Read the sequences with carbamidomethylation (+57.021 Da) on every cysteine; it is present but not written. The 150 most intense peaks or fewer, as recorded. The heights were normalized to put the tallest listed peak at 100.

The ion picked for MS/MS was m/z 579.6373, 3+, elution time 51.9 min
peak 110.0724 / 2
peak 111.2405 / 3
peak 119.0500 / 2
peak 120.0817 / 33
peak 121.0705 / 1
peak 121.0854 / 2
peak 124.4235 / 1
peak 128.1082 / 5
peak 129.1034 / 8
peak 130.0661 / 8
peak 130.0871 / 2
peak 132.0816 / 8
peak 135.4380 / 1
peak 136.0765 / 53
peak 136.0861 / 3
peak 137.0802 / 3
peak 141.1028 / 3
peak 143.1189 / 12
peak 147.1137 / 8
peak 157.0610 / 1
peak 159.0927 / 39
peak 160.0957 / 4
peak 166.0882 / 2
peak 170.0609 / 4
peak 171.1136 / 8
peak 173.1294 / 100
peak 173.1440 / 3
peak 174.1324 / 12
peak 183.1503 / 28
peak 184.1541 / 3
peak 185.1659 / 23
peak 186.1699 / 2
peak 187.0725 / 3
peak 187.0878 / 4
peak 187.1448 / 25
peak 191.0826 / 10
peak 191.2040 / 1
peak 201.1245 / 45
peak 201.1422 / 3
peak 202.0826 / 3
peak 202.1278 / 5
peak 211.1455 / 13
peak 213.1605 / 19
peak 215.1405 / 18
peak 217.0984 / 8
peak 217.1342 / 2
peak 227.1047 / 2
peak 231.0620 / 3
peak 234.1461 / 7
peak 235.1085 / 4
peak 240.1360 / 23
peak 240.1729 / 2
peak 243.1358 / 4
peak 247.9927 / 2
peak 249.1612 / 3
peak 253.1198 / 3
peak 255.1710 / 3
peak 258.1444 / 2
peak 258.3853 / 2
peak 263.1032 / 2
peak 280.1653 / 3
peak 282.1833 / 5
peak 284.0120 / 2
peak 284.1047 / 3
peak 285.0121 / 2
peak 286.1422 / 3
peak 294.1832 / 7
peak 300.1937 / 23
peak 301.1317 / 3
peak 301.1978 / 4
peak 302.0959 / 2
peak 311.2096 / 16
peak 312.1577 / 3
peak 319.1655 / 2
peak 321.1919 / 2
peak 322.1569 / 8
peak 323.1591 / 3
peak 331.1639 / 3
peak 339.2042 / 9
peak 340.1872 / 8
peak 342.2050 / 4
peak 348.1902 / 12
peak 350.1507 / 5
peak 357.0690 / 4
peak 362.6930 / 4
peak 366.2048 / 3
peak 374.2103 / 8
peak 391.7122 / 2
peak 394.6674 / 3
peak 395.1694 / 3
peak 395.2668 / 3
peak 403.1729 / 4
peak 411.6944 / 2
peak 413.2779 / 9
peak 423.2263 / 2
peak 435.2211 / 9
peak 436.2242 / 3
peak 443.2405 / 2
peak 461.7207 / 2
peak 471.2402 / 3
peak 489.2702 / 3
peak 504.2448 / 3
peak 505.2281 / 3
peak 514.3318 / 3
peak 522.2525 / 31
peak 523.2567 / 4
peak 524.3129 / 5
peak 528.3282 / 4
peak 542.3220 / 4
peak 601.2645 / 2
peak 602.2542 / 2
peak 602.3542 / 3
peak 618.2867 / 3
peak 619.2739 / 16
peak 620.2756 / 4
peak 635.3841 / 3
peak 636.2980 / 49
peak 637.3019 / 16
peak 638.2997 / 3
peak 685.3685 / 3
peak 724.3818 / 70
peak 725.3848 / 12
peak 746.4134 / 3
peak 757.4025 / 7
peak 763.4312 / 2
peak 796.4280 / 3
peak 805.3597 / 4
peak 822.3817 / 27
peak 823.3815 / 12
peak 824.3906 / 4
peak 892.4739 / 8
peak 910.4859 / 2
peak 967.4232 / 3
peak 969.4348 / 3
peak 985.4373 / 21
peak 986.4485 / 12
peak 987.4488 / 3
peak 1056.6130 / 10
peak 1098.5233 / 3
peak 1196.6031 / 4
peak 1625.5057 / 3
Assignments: 147.11: y1 +K; 234.15: y2 +S; 348.19: y3 +N; 435.22: y4 +S; 522.25: y5 +S; 636.30: y6 +N; 822.38: y7 +W; 411.69: y7 2+; 985.44: y8 +Y; 1098.52: y9 +I; 201.12: b2 +SI; 300.19: b3 +V; 413.28: b4 +L; 542.32: b5 +E; 129.10: y1-H2O; 130.09: y1-NH3; 331.16: y3-NH3; 504.24: y5-H2O; 505.23: y5-NH3; 253.12: y5-NH3 2+; 618.29: y6-H2O; 619.27: y6-NH3; 805.36: y7-NH3; 967.42: y8-H2O; 282.18: b3-H2O; 395.27: b4-H2O; 524.31: b5-H2O; 173.13: a2; 183.15: internal PI-CO; 185.17: internal IV-CO; 202.08: internal NS; 211.15: internal PI; 213.16: internal IV; 215.14: internal LE-CO; 227.10: internal EP; 243.14: internal LE; 301.13: internal WN; 322.16: internal YW-CO; 340.19: internal LEP; 342.21: internal VLE; 350.15: internal YW; 374.21: internal PIY; 136.08: immonium Y; 159.09: immonium W; 137.08: immonium Y isotope; 160.10: immonium W isotope; 174.13: a2 isotope; 184.15: internal PI-CO isotope; 186.17: internal IV-CO isotope; 202.13: b2 isotope; 301.20: b3 isotope; 323.16: internal YW-CO isotope; 436.22: y4 isotope; 523.26: y5 isotope; 620.28: y6-NH3 isotope; 637.30: y6 isotope; 638.30: y6 2nd isotope; 823.38: y7 isotope; 824.39: y7 2nd isotope; 986.45: y8 isotope; 987.45: y8 2nd isotope
Rank 1: SIVLEPIYWNSSNSK (confidence 99%)
Modifications: none
Formula: C79H121N19O25
Calculated mass: 1735.8781 Da
Precursor mass error: +6.9 ppm
Explained intensity: 63%
Bond coverage: 13 of 14
Organism: Homo sapiens
Measured neutral mass: 1735.890 Da
Order not shown by the fragments: S1-I2

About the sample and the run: The analysed material came from Homo sapiens. Proteins were digested with trypsin. MS/MS fragmentation: HCD.